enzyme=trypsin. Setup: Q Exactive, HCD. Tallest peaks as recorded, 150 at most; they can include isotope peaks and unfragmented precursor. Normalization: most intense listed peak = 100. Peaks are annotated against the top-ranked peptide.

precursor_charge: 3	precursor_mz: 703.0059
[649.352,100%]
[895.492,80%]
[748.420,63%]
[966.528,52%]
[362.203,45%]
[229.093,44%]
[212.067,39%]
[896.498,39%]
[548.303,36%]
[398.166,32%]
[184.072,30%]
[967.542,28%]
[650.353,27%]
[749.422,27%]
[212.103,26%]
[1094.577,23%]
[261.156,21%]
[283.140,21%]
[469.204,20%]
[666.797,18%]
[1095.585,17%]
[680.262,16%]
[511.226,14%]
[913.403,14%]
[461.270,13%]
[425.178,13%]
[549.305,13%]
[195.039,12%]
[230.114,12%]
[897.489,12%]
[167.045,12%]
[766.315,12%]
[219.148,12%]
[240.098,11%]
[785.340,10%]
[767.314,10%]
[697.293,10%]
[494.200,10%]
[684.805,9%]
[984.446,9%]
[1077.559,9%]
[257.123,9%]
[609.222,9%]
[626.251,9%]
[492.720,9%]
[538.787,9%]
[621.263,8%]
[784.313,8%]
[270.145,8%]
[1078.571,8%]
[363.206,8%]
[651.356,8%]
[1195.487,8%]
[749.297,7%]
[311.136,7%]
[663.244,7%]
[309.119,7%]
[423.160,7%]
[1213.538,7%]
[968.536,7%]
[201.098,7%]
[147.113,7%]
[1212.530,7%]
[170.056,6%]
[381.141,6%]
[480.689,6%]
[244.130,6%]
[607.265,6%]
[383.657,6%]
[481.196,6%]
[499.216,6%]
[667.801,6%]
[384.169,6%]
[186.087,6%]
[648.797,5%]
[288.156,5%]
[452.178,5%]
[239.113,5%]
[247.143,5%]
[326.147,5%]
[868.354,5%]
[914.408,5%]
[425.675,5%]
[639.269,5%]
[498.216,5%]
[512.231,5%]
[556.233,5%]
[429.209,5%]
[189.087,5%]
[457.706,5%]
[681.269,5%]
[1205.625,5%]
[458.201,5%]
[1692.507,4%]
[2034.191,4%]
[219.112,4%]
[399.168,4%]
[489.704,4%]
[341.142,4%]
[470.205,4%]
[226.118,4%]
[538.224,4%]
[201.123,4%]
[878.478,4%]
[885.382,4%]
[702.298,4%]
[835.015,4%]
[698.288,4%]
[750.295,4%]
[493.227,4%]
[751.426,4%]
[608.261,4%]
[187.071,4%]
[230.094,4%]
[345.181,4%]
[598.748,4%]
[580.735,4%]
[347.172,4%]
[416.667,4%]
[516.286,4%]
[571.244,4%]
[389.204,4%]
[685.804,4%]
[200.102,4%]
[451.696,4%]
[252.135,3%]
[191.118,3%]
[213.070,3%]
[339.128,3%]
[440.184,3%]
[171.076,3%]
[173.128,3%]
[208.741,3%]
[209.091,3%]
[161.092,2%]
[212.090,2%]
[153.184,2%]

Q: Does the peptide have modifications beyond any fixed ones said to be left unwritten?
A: None to report.

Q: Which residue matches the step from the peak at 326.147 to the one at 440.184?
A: That is a gap of 114.037, so it matches asparagine (N) (residue mass 114.043).

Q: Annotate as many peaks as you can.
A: y1 at 147.113 | y2 at 261.156 | y3 at 362.203 | y4 at 461.270 | y5 at 548.303 | y6 at 649.352 | y7 at 748.420 | y8 at 895.492 | y9 at 966.528 | y10 at 1094.577 | b2 at 229.093 | b3 at 326.147 | b4 at 440.184 | b5 at 511.226 | b6 at 626.251 | b7 at 697.293 | b8 at 784.313 | b9 at 885.382 | b12 at 1212.530 | y2-17 at 244.130 | y3-17 at 345.181 | y10-17 at 1077.559 | y10-18^2+ at 538.787 | y11-17 at 1205.625 | b2-17 at 212.067 | b3-17 at 309.119 | b4-17 at 423.160 | b5-17 at 494.200 | b6-17 at 609.222 | b7-17 at 680.262 | b8-18 at 766.315 | b9-17 at 868.354 | b12-17 at 1195.487 | a2 at 201.098 | internal ST-28 at 161.092 | internal ST-18 at 171.076 | internal VT-28 at 173.128 | internal NA at 186.087 | internal AD at 187.071 | internal ST at 189.087 | internal AF-28 at 191.118 | internal QA at 200.102 | internal VT at 201.123 | internal NP at 212.103 | internal AF at 219.112 | internal FV-28 at 219.148 | internal TQ at 230.114 | internal FV at 247.143 | internal QQ at 257.123 | internal VTS-18 at 270.145 | internal PNA at 283.140 | internal VTS at 288.156 | internal QAF at 347.172 | internal TSVT at 389.204 | internal PNAD at 398.166 | internal TQQA at 429.209 | internal PNADA at 469.204 | internal PNADAS at 556.233 | b2-17 iso1 at 213.070 | b2 iso1 at 230.094 | y3 iso1 at 363.206 | internal PNAD iso1 at 399.168 | internal PNADA iso1 at 470.205 | b5 iso1 at 512.231 | y5 iso1 at 549.305 | y6 iso1 at 650.353 | y6 iso2 at 651.356 | b7-17 iso1 at 681.269 | y7 iso1 at 749.422 | b8-18 iso1 at 767.314 | y8 iso1 at 896.498 | y10-17 iso1 at 1078.571 | y10 iso1 at 1095.585 | b12 iso1 at 1213.538

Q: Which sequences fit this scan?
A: NNPNADASTQQAFVTSVTNK - secure

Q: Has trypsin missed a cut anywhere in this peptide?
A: None.

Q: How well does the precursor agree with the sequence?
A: Theoretical m/z = 703.0065, thus error = -0.9 ppm.

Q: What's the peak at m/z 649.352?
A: Ion: y6. m/z: 649.352. Corresponds to the last 6 residues (TSVTNK), charge 1+.